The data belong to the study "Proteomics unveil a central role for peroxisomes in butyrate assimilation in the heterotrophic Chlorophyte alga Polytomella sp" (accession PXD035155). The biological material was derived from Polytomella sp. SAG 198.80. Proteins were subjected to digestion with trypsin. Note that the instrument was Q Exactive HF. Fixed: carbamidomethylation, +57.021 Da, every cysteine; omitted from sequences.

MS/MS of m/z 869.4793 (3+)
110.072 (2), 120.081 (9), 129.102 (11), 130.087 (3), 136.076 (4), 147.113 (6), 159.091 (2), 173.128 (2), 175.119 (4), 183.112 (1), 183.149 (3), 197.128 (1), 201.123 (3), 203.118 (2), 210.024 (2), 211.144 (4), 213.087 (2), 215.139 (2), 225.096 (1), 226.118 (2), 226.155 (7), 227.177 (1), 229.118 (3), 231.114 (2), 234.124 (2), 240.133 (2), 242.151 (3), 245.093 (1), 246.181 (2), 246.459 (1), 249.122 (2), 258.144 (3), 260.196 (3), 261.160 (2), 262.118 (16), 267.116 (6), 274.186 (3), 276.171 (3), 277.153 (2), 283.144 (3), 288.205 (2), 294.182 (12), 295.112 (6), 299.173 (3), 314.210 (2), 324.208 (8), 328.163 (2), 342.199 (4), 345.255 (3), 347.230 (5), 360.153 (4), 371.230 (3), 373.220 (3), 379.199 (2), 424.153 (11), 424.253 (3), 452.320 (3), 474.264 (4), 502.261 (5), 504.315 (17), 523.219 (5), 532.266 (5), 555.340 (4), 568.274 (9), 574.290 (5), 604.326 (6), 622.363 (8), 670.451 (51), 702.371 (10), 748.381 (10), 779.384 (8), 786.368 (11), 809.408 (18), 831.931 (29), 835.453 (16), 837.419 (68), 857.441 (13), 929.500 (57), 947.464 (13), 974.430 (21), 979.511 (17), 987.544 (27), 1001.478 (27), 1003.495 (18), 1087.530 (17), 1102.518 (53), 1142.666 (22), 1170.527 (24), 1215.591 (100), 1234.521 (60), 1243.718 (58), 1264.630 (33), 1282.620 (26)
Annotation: {"147.113": "y1", "260.196": "y2", "347.230": "y3", "670.451": "y6", "1142.666": "y10", "1243.718": "y11", "622.363": "y11(2+)", "262.118": "b2", "979.511": "b8", "1264.630": "b11", "129.102": "y1-H2O", "130.087": "y1-NH3", "245.093": "b2-NH3", "234.124": "a2", "240.133": "GVT-H2O internal", "258.144": "GVT internal", "373.220": "FPK internal", "424.253": "PKPT internal", "452.320": "KPLL internal", "120.081": "Imm-F"}
Rank 1: FNFPKPTFLDGVTSQEKPLLSLK (confidence 90%)
PTMs: none; Calculated monoisotopic mass: 2605.4156 Da; Cleavages seen: 9 of 22; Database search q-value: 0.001; Residues whose order the peaks leave open: F1-N2, F3-F8, L9-G11, S14-K17, P18-L20